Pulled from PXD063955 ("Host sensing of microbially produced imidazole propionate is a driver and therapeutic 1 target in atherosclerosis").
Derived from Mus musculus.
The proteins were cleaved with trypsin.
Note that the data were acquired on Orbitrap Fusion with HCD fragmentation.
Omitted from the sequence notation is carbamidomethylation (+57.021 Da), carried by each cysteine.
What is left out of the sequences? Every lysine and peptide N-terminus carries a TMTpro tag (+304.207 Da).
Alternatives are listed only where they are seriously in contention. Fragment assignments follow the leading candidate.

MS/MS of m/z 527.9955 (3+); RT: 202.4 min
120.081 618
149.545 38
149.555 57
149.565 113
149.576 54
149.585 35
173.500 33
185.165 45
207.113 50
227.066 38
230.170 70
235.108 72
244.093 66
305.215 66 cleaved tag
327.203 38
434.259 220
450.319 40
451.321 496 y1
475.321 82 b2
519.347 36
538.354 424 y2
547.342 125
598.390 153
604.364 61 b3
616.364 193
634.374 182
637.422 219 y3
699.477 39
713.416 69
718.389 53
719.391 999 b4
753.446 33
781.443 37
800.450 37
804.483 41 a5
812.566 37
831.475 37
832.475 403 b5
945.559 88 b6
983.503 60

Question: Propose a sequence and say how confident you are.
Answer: {"GIEDIIVSK": "high"}